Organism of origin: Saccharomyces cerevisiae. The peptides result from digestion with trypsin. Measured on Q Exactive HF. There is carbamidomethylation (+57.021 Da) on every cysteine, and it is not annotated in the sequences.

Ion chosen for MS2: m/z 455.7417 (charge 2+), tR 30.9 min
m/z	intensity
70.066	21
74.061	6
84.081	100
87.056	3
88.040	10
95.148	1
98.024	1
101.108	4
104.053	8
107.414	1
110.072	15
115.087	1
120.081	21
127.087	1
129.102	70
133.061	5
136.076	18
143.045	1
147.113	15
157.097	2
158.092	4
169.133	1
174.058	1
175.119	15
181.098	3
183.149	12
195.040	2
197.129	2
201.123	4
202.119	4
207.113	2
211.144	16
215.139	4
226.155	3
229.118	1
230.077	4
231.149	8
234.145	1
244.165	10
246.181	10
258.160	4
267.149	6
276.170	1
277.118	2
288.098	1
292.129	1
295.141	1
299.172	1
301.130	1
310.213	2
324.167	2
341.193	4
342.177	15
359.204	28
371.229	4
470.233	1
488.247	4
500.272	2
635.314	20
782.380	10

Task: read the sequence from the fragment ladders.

The precursor has m/z 455.7417 and charge 2+, which gives a neutral mass of 909.469 Da.

Start at 19.018 (water plus a proton) and follow the y series from the C-terminus:
y1 175.119: +156.101 = R
y3 359.204: +184.085 = a gap, perhaps P + S
y4 488.247: +129.043 = E
y5 635.314: +147.067 = F
y6 782.380: +147.066 = F
Remaining mass between the last y ion and MH+: 128.10 = K

These steps get as far as KFFE<gap 184.085>R, leaving the gaps open.

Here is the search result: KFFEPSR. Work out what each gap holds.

PS weighs 184.085, for the gap of 184.085.
Whole peptide: calculated 909.471 Da, measured 909.469.

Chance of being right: 99%
Assignments:
70.066: Imm-P
84.081: Imm-K-NH3
101.108: a1
120.081: Imm-F
158.092: y1-NH3
175.119: y1
258.160: b2-H2O
276.170: b2
341.193: y3-H2O
342.177: y3-NH3
359.204: y3
470.233: y4-H2O
488.247: y4
635.314: y5
782.380: y6